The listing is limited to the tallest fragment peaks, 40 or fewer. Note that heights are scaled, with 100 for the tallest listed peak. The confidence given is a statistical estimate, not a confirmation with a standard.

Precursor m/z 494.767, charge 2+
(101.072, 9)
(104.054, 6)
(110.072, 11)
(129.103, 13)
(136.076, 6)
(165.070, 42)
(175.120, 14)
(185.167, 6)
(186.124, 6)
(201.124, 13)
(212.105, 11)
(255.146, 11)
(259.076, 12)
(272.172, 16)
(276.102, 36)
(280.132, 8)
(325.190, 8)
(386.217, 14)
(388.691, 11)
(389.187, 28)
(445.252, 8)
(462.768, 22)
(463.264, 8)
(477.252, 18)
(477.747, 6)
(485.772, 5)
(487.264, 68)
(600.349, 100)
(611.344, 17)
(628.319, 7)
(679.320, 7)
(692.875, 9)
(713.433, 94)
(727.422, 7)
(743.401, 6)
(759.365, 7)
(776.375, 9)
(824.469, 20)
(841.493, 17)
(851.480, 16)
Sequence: M[Oxidation]QLITNPR (confident)
Modified residues: oxidation on M1; Chemical formula: C41H73N13O13S; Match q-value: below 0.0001; Protein: Precorrin-8X methylmutase /cobalt-precorrin 8 methylmutase (SAMN02745219_00947, A0A1M6DKG9); Location: 1-8; Observed mass: 987.519 Da
Peak labels:
101.072: imm Q
104.054: imm M
175.120: y1+
212.105: b2-CH4SO+
255.146: y2-NH3+
259.076: b2-NH3+
272.172: y2+
276.102: b2+
325.190: b3-CH4SO+
386.217: y3+
389.187: b3+
462.768: prec-CH4SO++
487.264: y4+
600.349: y5+
713.433: y6+
824.469: y7-NH3+
841.493: y7+

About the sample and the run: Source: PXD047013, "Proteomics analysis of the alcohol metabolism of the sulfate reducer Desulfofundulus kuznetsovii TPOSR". Source species: Desulfofundulus sp. TPOSR. The study asks which enzymes a newly isolated thermophilic sulfate reducer uses to oxidise methanol, since its methyl transferase operon is incomplete. Cells were grown with sulfate and methanol, ethanol or lactate as electron donor, in medium with or without cobalt and vitamin B12, and whole-cell proteomes were compared by label-free quantification. Recorded for this sample: strain: TPOSR (DSM 110707); genome: GCF_011393055.1; material: cells; treatment: lactate (20 mM) as electron donor; time: mid-exponential phase. Peptides were produced with trypsin as the protease. Run on Orbitrap Exploris 480, fragmented with HCD.